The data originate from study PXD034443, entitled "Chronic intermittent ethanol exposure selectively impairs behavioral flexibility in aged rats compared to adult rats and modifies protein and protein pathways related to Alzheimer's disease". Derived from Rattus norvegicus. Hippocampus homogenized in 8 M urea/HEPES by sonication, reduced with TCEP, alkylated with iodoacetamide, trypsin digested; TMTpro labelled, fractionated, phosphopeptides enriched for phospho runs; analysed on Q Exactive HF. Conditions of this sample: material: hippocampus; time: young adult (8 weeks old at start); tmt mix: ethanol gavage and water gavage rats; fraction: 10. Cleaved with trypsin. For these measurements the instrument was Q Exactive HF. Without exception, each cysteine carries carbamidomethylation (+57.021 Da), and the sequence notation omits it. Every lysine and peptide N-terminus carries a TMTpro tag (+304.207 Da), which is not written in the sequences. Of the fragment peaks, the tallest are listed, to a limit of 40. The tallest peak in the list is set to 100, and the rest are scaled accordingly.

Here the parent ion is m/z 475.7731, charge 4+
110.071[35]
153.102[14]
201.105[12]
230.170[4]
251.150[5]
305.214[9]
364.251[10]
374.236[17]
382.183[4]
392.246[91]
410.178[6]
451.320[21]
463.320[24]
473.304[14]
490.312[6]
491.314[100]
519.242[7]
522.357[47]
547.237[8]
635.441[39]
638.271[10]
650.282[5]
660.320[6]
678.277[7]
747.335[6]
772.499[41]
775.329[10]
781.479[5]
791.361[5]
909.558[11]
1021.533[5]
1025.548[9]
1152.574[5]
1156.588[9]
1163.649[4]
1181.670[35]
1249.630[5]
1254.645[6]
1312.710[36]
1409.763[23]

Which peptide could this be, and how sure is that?
SVPMGNTHHLAK
Match probability: 99%
Competing matches: nothing close

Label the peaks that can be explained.
ion	m/z
imm(H)	110.071
HL internal	251.150
tag ion	305.214
a1	364.251
b1	392.246
GNTH internal	410.178
y1	451.320
a2	463.320
b2-H2O	473.304
b2	491.314
y2	522.357
y3	635.441
PMGNTH internal	638.271
y4	772.499
y5	909.558
y8-H2O	1163.649
y8	1181.670
y9	1312.710
y10	1409.763

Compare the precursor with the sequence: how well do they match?
The calculated m/z equals 475.7734; accordingly, the error equals -0.7 ppm.

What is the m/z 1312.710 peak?
The signal at m/z 1312.710 is annotated y9: the last 9 residues (MGNTHHLAK), charge 1+.

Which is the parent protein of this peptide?
Importin 4 (Predicted), isoform CRA_b (Ipo4, A6KH24), residues 446 to 457; the same sequence is also encoded elsewhere (other genes: 1).